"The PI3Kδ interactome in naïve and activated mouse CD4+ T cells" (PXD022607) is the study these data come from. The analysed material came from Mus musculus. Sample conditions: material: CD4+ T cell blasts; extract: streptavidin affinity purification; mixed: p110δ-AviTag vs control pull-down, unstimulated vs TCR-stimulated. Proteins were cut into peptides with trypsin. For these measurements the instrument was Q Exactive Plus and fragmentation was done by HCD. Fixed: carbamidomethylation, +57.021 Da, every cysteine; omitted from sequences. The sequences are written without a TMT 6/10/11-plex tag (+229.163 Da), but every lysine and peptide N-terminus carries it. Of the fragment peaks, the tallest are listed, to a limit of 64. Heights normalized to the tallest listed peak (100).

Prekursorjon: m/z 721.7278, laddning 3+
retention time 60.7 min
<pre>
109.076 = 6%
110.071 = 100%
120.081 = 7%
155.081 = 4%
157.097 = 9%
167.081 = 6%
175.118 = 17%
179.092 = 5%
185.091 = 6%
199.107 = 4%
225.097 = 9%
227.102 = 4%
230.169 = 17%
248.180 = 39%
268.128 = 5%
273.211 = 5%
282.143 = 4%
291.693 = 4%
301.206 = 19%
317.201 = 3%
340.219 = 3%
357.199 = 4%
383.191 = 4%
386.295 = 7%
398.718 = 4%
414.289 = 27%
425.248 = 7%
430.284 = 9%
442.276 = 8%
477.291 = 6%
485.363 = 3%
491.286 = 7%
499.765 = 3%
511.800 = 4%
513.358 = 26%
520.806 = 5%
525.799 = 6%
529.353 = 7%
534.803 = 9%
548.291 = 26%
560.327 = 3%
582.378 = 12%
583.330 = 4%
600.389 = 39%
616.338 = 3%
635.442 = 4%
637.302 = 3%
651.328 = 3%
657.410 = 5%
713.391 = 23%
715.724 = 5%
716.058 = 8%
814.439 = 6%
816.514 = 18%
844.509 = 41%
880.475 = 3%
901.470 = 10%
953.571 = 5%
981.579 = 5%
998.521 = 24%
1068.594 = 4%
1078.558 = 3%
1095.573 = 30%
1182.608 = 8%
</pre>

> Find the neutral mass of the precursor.
2162.162 Da, calculated as (m/z − 1.00728) × 3.

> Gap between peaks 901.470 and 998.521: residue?
A gap of 97.051 fits proline (P), residue mass 97.053.

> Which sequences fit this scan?
AIVSPFHSPPSTPSSPGIR, 99%

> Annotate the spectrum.
* 175.118 = y1
* 442.276 = y4
* 616.338 = y6
* 713.391 = y7
* 357.199 = y7++
* 814.439 = y8
* 901.470 = y9
* 998.521 = y10
* 499.765 = y10++
* 1095.573 = y11
* 548.291 = y11++
* 1182.608 = y12
* 301.206 = b1
* 414.289 = b2
* 513.358 = b3
* 600.389 = b4
* 844.509 = b6
* 491.286 = b7++
* 1068.594 = b8
* 534.803 = b8++
* 583.330 = b9++
* 425.248 = y4-NH3
* 398.718 = y8-H2O++
* 1078.558 = y11-NH3
* 651.328 = y13-H2O++
* 582.378 = b4-H2O
* 525.799 = b8-H2O++
* 273.211 = a1
* 386.295 = a2
* 485.363 = a3
* 816.514 = a6
* 715.724 = precursor-H2O+++
* 716.058 = precursor-NH3+++
* 155.081 = PG internal
* 157.097 = SP-CO internal
* 167.081 = SP-H2O internal
* 185.091 = SP internal
* 199.107 = TP internal
* 225.097 = HS internal
* 282.143 = SPP internal
* 383.191 = PPST internal
* 110.071 = imm(H)
* 120.081 = imm(F)
* 230.169 = whole tag

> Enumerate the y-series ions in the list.
y1, y4, y6, y7, y8, y9, y10, y11 and y12.

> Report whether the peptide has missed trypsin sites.
None present.

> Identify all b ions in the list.
b1, b2, b3, b4, b6, b7, b8 and b9.

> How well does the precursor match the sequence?
A theoretical m/z of 721.7302 puts the error at -3.3 ppm.